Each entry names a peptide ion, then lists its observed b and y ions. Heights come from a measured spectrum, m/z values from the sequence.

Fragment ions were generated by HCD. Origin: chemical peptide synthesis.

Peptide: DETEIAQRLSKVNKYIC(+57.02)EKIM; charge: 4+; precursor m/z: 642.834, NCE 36
BEGIN PEAKS
mass=150.058, height=372 y1
mass=245.077, height=999 b2
mass=263.142, height=297 y2
mass=346.124, height=169 b3
mass=391.237, height=98 y3
mass=475.167, height=71 b4
mass=520.280, height=49 y4
mass=594.664, height=26 y14+++
mass=599.802, height=28 y9++
mass=630.342, height=22 b16+++
mass=637.350, height=54 y15+++
mass=661.029, height=199 y16+++
mass=680.311, height=106 y5
mass=698.724, height=237 y17+++
mass=741.738, height=147 y18+++
mass=775.420, height=298 y19+++
mass=793.395, height=81 y6
mass=813.441, height=49 y13++
mass=956.458, height=70 y7
mass=1047.582, height=21 y17++
END PEAKS

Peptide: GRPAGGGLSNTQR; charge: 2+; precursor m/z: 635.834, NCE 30
BEGIN PEAKS
mass=175.119, height=192 y1
mass=214.130, height=569 b2
mass=484.749, height=26 b11++
mass=529.273, height=475 y11++
mass=605.300, height=30 y5
mass=666.368, height=39 b8
mass=832.427, height=31 y8
mass=867.443, height=33 b10
mass=889.449, height=145 y9
mass=960.486, height=85 y10
mass=1057.538, height=999 y11
mass=1096.549, height=164 b12
END PEAKS

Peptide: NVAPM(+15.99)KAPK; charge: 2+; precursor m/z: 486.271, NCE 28
BEGIN PEAKS
mass=147.113, height=44 y1
mass=214.119, height=855 b2
mass=244.166, height=163 y2
mass=285.156, height=338 b3
mass=295.670, height=5 y5++
mass=315.203, height=48 y3
mass=344.197, height=199 y6++
mass=364.692, height=5 b7++
mass=379.715, height=507 y7++
mass=429.249, height=101 y8++
mass=443.298, height=33 y4
mass=590.333, height=29 y5
mass=657.339, height=10 b6
mass=687.386, height=923 y6
mass=728.376, height=87 b7
mass=758.423, height=999 y7
mass=857.491, height=19 y8
END PEAKS

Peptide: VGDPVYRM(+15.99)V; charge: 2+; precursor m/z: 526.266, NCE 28
BEGIN PEAKS
mass=118.086, height=6 y1
mass=157.097, height=150 b2
mass=265.122, height=13 y2
mass=272.124, height=333 b3
mass=342.181, height=16 y5++
mass=369.177, height=41 b4
mass=390.707, height=999 y6++
mass=421.223, height=97 y3
mass=448.221, height=104 y7++
mass=467.726, height=22 b8++
mass=468.245, height=41 b5
mass=476.731, height=6 y8++
mass=584.286, height=416 y4
mass=631.309, height=16 b6
mass=683.354, height=163 y5
mass=780.407, height=624 y6
mass=787.410, height=14 b7
mass=895.434, height=90 y7
mass=934.445, height=6 b8
mass=952.456, height=233 y8
END PEAKS

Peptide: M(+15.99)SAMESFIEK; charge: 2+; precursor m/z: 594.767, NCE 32
BEGIN PEAKS
mass=147.113, height=609 y1
mass=235.075, height=999 b2
mass=276.155, height=295 y2
mass=306.112, height=434 b3
mass=389.239, height=288 y3
mass=437.152, height=58 b4
mass=442.215, height=58 y7++
mass=536.308, height=171 y4
mass=623.340, height=593 y5
mass=752.383, height=785 y6
mass=883.423, height=911 y7
mass=954.460, height=682 y8
mass=1041.492, height=355 y9
END PEAKS

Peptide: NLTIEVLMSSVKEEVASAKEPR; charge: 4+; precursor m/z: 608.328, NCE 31
BEGIN PEAKS
mass=175.119, height=546 y1
mass=228.134, height=629 b2
mass=272.172, height=826 y2
mass=329.182, height=144 b3
mass=379.711, height=117 y7++
mass=401.214, height=125 y3
mass=429.246, height=76 y8++
mass=477.260, height=42 y13+++
mass=506.270, height=42 y14+++
mass=529.309, height=167 y4
mass=549.951, height=117 y15+++
mass=558.288, height=97 y10++
mass=587.645, height=178 y16+++
mass=620.668, height=212 y17+++
mass=622.336, height=183 y11++
mass=663.682, height=369 y18+++
mass=670.377, height=38 b6
mass=671.870, height=76 y12++
mass=687.378, height=342 y6
mass=701.377, height=278 y19+++
mass=715.386, height=189 y13++
mass=735.059, height=383 y20+++
mass=758.416, height=254 y7
mass=758.902, height=633 y14++
mass=824.422, height=999 y15++
mass=857.484, height=116 y8
mass=872.464, height=48 b16++
mass=880.964, height=902 y16++
mass=915.979, height=53 b17++
mass=930.498, height=572 y17++
mass=986.527, height=204 y9
mass=995.020, height=812 y18++
mass=1115.569, height=134 y10
mass=1243.664, height=109 y11
END PEAKS

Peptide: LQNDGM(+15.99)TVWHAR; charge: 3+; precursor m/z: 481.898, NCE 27
BEGIN PEAKS
mass=175.119, height=81 y1
mass=192.111, height=26 y3++
mass=242.150, height=402 b2
mass=246.156, height=135 y2
mass=285.151, height=69 y4++
mass=334.685, height=24 y5++
mass=356.193, height=19 b3
mass=383.215, height=289 y3
mass=385.209, height=55 y6++
mass=458.727, height=30 y7++
mass=471.220, height=23 b4
mass=487.237, height=278 y8++
mass=528.241, height=28 b5
mass=544.751, height=211 y9++
mass=569.294, height=797 y4
mass=601.772, height=999 y10++
mass=665.802, height=164 y11++
mass=668.363, height=150 y5
mass=675.277, height=17 b6
mass=769.410, height=181 y6
mass=776.324, height=20 b7
mass=916.446, height=25 y7
mass=973.467, height=54 y8
mass=1088.494, height=7 y9
END PEAKS

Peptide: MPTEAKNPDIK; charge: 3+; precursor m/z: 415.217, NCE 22
BEGIN PEAKS
mass=147.113, height=38 y1
mass=229.101, height=14 b2
mass=236.642, height=7 y4++
mass=260.197, height=229 y2
mass=293.663, height=8 y5++
mass=329.665, height=2 b6++
mass=330.148, height=6 b3
mass=357.711, height=1 y6++
mass=375.224, height=3 y3
mass=393.229, height=36 y7++
mass=457.751, height=13 y8++
mass=459.191, height=15 b4
mass=472.277, height=43 y4
mass=492.726, height=138 b9++
mass=508.275, height=106 y9++
mass=530.228, height=8 b5
mass=549.268, height=7 b10++
mass=556.801, height=999 y10++
mass=586.320, height=28 y5
mass=658.323, height=14 b6
mass=714.414, height=7 y6
mass=772.366, height=6 b7
mass=785.452, height=13 y7
mass=914.494, height=15 y8
mass=984.445, height=2 b9
mass=1015.542, height=6 y9
END PEAKS

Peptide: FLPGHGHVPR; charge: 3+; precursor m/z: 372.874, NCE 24
BEGIN PEAKS
mass=175.119, height=67 y1
mass=261.160, height=68 b2
mass=272.172, height=70 y2
mass=351.693, height=281 y6++
mass=371.240, height=37 y3
mass=380.204, height=124 y7++
mass=428.730, height=999 y8++
mass=485.272, height=48 y9++
mass=508.299, height=58 y4
mass=565.320, height=137 y5
mass=702.379, height=12 y6
mass=759.401, height=29 y7
END PEAKS